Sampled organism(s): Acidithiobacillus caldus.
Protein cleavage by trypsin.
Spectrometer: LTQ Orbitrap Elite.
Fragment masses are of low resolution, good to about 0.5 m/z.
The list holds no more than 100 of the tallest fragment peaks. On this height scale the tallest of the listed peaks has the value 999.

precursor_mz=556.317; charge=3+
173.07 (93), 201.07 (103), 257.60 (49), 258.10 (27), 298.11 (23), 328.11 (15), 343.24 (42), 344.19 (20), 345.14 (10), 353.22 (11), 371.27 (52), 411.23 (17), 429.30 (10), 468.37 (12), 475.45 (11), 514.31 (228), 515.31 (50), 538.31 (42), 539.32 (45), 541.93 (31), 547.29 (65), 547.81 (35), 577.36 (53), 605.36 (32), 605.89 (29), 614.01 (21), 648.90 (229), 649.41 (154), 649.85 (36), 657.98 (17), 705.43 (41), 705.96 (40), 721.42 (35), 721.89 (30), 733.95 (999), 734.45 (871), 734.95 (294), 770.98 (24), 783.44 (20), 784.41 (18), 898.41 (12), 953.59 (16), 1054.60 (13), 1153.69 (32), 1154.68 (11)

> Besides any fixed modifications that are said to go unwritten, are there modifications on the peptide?
No reportable modification.

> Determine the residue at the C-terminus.
Arginine (R)

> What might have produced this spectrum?
TVGISEKPELVPLER (0.99)

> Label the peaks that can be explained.
733.95	y13(2+)
648.90	y11(2+)
514.31	y4
201.07	b2
173.07	a2
577.36	b11(2+)
371.27	b4
515.31	y4 13C
257.60	y4(2+)
343.24	a4
705.43	y12(2+)
1153.69	b11
605.36	y10(2+)
258.10	b3
783.44	y14(2+)
1054.60	b10
1154.68	b11 13C

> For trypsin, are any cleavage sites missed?
No, none.

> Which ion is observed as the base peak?
Peak at m/z 733.95, assigned y13(2+): the last 13 residues (GISEKPELVPLER), charge 2+.

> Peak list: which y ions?
y4, y10, y11, y12, y13 and y14.